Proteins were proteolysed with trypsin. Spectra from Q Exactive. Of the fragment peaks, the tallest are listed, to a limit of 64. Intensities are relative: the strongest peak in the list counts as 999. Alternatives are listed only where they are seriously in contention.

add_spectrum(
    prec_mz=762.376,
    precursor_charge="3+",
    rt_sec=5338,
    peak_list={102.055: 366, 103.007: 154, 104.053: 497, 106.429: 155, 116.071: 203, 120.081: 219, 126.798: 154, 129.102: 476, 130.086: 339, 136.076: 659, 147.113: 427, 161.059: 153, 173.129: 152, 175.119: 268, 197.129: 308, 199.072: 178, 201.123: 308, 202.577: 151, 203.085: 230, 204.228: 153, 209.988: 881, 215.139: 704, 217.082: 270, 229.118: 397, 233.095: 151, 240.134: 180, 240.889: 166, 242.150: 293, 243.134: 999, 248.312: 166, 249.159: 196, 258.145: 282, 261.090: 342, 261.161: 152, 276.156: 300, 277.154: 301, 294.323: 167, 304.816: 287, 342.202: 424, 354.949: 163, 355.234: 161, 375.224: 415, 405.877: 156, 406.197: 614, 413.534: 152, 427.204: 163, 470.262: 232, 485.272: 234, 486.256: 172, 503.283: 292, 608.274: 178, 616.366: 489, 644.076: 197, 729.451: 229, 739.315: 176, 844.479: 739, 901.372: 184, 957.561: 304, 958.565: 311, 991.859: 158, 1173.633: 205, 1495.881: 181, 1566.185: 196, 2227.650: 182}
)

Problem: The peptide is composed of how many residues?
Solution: The peptide has 19 residues.

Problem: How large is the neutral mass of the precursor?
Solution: Subtract 1.00728 from the m/z and multiply the result by 3: 2284.106 Da.

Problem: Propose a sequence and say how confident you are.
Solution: LEYLMAMMESEIDLLQVEK
Confidence: 99%

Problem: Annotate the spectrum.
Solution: 102.055 [E immonium]; 104.053 [M immonium]; 129.102 [y1-H2O]; 130.086 [y1-NH3]; 136.076 [Y immonium]; 147.113 [y1]; 199.072 [int. ES-H2O]; 201.123 [int. ID-CO]; 203.085 [int. MA]; 215.139 [a2]; 217.082 [int. ES]; 229.118 [int. ID]; 233.095 [int. ME-CO]; 242.150 [int. LQ]; 243.134 [b2]; 249.159 [int. YL-CO]; 258.145 [y2-H2O]; 261.090 [int. ME]; 276.156 [y2]; 277.154 [int. YL]; 342.202 [int. IDL]; 355.234 [int. LLQ]; 375.224 [y3]; 406.197 [b3]; 470.262 [int. DLLQ]; 485.272 [y4-H2O]; 486.256 [y4-NH3]; 503.283 [y4]; 616.366 [y5]; 729.451 [y6]; 844.479 [y7]; 957.561 [y8]; 958.565 [y8 M+1]; 1173.633 [y10]

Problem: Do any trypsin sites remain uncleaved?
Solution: None were missed.